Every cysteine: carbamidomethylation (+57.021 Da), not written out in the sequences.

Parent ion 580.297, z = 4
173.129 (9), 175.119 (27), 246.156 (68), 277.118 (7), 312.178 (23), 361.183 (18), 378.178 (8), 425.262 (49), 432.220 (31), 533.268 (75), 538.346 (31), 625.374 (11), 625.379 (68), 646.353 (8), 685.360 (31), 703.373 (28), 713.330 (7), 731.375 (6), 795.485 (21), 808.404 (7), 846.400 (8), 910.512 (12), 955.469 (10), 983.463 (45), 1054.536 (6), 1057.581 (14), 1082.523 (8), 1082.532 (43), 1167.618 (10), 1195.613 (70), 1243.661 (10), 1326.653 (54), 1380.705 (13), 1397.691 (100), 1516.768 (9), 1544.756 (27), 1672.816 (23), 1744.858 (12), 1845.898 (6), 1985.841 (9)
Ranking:
1) KICTLDDHVLMAFAGLTADAR (0.99)
Modified residues: only the fixed ones
Monoisotopic mass: 2317.1559 Da
Share of listed intensity explained: 69%
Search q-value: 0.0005
Protein match: Proteasome subunit alpha type (NEMVEDRAFT_v1g179894, A7RMQ8)
Protein's organism: Nematostella vectensis
Observed mass: 2317.159 Da
Peak assignments: 175.119 is y1 | 246.156 is y2 | 361.183 is y3 | 432.220 is y4 | 533.268 is y5 | 646.353 is y6 | 685.360 is y7-H2O | 703.373 is y7 | 731.375 is b6 | 808.404 is b14²⁺ | 846.400 is b7 | 955.469 is a8 | 983.463 is b8 | 1054.536 is a9 | 1082.532 is b9 | 1167.618 is a10 | 1195.613 is b10 | 1326.653 is b11 | 1397.691 is b12 | 1516.768 is a13 | 1544.756 is b13 | 1672.816 is b15

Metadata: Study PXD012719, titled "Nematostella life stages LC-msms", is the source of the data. Taxonomy: Nematostella vectensis. The protein sample was treated with trypsin for digestion. Analysis was carried out on Q Exactive. These are deconvoluted peaks, so an ion of higher charge, the precursor included, can appear at its 1+ m/z.